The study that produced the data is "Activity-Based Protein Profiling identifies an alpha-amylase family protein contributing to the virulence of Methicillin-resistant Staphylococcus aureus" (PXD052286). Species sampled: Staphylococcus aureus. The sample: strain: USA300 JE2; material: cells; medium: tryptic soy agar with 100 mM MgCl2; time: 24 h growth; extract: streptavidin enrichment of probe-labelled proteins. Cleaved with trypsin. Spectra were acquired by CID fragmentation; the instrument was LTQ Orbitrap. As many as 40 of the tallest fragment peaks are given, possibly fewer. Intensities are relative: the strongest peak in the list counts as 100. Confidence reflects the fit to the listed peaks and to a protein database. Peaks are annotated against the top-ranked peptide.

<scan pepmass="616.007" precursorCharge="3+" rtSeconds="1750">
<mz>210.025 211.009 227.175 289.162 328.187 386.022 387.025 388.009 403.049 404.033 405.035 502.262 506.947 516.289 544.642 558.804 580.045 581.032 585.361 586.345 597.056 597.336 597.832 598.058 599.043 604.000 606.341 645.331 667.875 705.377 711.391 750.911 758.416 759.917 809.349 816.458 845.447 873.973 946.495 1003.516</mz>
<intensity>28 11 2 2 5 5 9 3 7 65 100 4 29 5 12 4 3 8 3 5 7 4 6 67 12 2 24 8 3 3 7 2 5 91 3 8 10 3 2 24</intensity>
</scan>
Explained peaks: b(3) at 328.187; y(14)+++ at 506.947; y(15)+++ at 544.642; y(11)++ at 586.345; y(12)++ at 667.875; y(13)++ at 711.391; y(14)-H2O++ at 750.911; y(14)++ at 759.917; y(15)++ at 816.458; y(16)++ at 873.973
Candidate sequences:
1. VDIPSYSVKPGQTISVR: 90%
Explained intensity: 27%
Bond coverage: 6 of 16
Protein match: Small ribosomal subunit protein uS4 (rpsD, P66562)
Position in protein: 126-142
Organism: Staphylococcus aureus
Stretches of unproven order: S7-R17